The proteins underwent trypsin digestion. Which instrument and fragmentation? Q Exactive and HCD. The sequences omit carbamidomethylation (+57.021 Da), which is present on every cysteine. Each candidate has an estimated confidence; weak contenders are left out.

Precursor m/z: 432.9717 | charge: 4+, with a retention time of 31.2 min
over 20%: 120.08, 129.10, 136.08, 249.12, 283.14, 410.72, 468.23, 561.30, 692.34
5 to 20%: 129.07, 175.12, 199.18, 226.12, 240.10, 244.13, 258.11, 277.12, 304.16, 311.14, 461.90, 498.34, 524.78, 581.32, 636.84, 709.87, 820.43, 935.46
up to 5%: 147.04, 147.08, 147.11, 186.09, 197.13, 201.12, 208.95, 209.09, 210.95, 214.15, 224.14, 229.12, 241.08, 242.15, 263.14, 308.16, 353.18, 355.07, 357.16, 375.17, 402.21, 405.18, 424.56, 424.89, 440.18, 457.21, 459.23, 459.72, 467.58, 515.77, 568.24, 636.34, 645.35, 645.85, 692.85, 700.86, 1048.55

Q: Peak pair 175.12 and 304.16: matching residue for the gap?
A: That is a gap of 129.04, so it matches glutamate (E) (residue mass 129.04).

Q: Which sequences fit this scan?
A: YFEQLIDKMKEER (prob. 99%)

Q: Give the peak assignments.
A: 120.08 = imm F, 136.08 = imm Y, 175.12 = y1, 201.12 = internal ID-CO, 214.15 = internal QL-CO, 229.12 = internal ID, 240.10 = internal EQ-H2O, 242.15 = internal QL, 244.13 = internal DK, 249.12 = internal FE-CO, 258.11 = internal EQ, 277.12 = internal FE, 283.14 = a2, 304.16 = y2, 311.14 = b2, 375.17 = internal DKM, 402.21 = y6-NH3^2, 405.18 = internal FEQ, 410.72 = y6^2, 440.18 = b3, 459.23 = y7-H2O^2, 459.72 = y7-NH3^2, 468.23 = y7^2, 515.77 = y8-H2O^2, 524.78 = y8^2, 561.30 = y4, 568.24 = b4, 581.32 = y9^2, 636.34 = y10-H2O^2, 636.84 = y10-NH3^2, 645.35 = y10^2, 645.85 = y10^2 iso1, 692.34 = y5, 700.86 = y11-H2O^2, 709.87 = y11^2, 820.43 = y6, 935.46 = y7, 1048.55 = y8

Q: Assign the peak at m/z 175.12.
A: m/z 175.12 is identified as y1, representing the last residue (R), charge 1+.

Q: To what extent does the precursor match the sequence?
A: The calculated m/z is 432.9711, so the error is +1.4 ppm.

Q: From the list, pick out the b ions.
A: b2, b3 and b4.